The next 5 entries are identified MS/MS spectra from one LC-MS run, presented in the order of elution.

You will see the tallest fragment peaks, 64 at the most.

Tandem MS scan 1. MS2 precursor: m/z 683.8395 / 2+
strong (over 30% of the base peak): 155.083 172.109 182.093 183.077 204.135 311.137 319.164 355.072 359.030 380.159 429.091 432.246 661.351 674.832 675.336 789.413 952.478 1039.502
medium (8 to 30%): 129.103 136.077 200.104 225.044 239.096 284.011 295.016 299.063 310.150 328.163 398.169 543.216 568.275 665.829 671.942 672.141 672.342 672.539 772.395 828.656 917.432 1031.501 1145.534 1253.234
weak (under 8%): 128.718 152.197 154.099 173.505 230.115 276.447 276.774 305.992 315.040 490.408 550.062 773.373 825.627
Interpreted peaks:
y1-H2O	129.10
Imm-Y	136.08
a2	172.11
b2-H2O	182.09
b2-NH3	183.08
b2	200.10
y2	204.14
internal-QT	230.12
b3-H2O	310.15
b3-NH3	311.14
y3	319.16
b3	328.16
b4-NH3	398.17
y4	432.25
y6	661.35
prec-H2O 2+	674.83
prec-H2O 2+ M+1	675.34
y7	789.41
y8	952.48
y9	1039.50
b10-H2O	1145.53
What it could be:
* QAQSYQTQLN(deam)GK 0.99
Chemical formula: C57H91N17O22 | Taxon: Homo sapiens | Measured neutral mass: 1365.664 Da

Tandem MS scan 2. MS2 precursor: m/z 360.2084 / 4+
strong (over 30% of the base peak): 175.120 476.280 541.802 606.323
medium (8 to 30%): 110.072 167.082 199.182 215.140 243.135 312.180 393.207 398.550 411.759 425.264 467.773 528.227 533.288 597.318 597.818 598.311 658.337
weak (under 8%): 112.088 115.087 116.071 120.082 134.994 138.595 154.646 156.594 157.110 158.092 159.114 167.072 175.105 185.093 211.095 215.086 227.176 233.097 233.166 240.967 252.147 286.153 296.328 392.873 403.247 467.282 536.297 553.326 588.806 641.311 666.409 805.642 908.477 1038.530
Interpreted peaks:
Imm-H	110.07
Imm-R-NH3	112.09
y2 2+	156.59
y1-H2O	157.11
y1-NH3	158.09
y1	175.12
a2	199.18
internal-IE-CO	215.14
b2	227.18
internal-IE	243.14
internal-ER	286.15
y2	312.18
y6-NH3 2+	403.25
y6 2+	411.76
y3	425.26
y7 2+	476.28
y8-NH3 2+	533.29
y4-NH3	536.30
y8 2+	541.80
y4	553.33
y9-H2O 2+	597.32
y9 2+	606.32
y5	666.41
What it could be:
* IIEMERLQLHR 0.99
Chemical formula: C62H108N20O17S | Taxon: Homo sapiens | Measured neutral mass: 1436.804 Da

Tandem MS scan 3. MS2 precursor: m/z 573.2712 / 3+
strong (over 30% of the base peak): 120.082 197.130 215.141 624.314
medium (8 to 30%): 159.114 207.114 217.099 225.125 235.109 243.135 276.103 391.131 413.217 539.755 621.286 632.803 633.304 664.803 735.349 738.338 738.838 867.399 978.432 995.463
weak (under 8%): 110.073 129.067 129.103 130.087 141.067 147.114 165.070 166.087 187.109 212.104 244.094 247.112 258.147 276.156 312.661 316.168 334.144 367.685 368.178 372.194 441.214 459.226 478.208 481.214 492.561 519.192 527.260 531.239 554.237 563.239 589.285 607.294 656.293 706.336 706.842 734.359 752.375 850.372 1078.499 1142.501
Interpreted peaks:
Imm-H	110.07
Imm-F	120.08
y1-H2O	129.10
y1-NH3	130.09
y1	147.11
internal-SV-CO	159.11
internal-SV	187.11
y3 2+	207.11
internal-PN	212.10
a2	215.14
internal-FS-H2O	217.10
b2-H2O	225.13
internal-FS	235.11
b2	243.14
internal-QD	244.09
internal-VM(ox)	247.11
y2-H2O	258.15
internal-M(ox)Q	276.10
y2	276.16
y5 2+	312.66
internal-SVM(ox)	334.14
y6-H2O 2+	367.69
y6-NH3 2+	368.18
b3-H2O	372.19
internal-M(ox)QD	391.13
y3	413.22
b4-H2O	459.23
internal-PNHE	478.21
internal-FSVM(ox)	481.21
y12 3+	492.56
internal-M(ox)QDQ	519.19
y4	527.26
y9-NH3 2+	563.24
y10-CH4SO 2+	589.29
y10 2+	621.29
y5	624.31
y11-CH4SO 2+	632.80
y11-CH4SO 2+ M+1	633.30
y11-NH3 2+	656.29
y11 2+	664.80
y12-CH4SO 2+	706.34
y12-CH4SO 2+ M+1	706.84
y6-H2O	734.36
y6-NH3	735.35
y12 2+	738.34
y12 2+ M+1	738.84
y6	752.38
y7-NH3	850.37
y7	867.40
y8-NH3	978.43
y8	995.46
y9-CH4SO	1078.50
y9	1142.50
What it could be:
* ELFSVM(ox)QDQPNHEK 0.99
Chemical formula: C73H112N20O26S | Taxon: Homo sapiens | Measured neutral mass: 1716.792 Da

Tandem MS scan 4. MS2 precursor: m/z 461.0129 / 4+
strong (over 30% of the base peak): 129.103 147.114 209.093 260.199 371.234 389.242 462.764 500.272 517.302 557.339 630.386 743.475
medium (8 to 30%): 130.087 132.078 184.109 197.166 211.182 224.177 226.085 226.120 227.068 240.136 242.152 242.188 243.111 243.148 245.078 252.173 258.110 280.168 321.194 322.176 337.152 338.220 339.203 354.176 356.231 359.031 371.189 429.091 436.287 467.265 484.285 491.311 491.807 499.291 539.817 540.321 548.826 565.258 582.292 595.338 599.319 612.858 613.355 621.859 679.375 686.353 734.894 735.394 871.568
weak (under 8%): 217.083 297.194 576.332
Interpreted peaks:
y1-H2O	129.10
y1-NH3	130.09
y1	147.11
internal-DE-CO	217.08
b2-NH3	226.12
internal-DE-H2O	227.07
internal-LQ	242.15
y2-H2O	242.19
internal-NQ	243.11
b2	243.15
internal-DE	245.08
internal-QE	258.11
y2	260.20
b3-H2O	338.22
b3-NH3	339.20
b3	356.23
y3-H2O	371.23
y3	389.24
y7 2+	436.29
b4-NH3	467.27
y8-H2O 2+	491.31
y8-NH3 2+	491.81
y4-H2O	499.29
y4-NH3	500.27
y4	517.30
y9-NH3 2+	548.83
y9 2+	557.34
y14 3+	576.33
b5-NH3	582.29
b5	599.32
y10-H2O 2+	612.86
y5-NH3	613.36
y10 2+	621.86
y5	630.39
y11 2+	679.38
y12-NH3 2+	734.89
y12-NH3 2+ M+1	735.39
y6	743.48
y7	871.57
What it could be:
* NKLQDENQKLLQELK 0.99
Chemical formula: C79H137N23O27 | Taxon: Homo sapiens | Measured neutral mass: 1840.022 Da

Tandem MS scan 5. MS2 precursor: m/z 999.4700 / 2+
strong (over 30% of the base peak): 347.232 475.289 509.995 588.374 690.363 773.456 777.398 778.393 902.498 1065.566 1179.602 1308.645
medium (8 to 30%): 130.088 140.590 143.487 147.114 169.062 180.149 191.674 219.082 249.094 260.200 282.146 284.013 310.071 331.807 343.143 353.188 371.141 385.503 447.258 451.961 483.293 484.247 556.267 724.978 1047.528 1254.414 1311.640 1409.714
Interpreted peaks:
y1-NH3	130.09
y1	147.11
y2	260.20
y3	347.23
b3-NH3	371.14
y4	475.29
y5	588.37
y7	773.46
y8	902.50
y9	1065.57
y10	1179.60
What it could be:
* C(cam)NLAMTQNYEGQLQSLK 0.90
Chemical formula: C83H136N24O29S2 | Taxon: Homo sapiens | Measured neutral mass: 1996.925 Da

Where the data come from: Source species: Homo sapiens. The enzyme used for digestion was trypsin. Precursor fragmentation: HCD.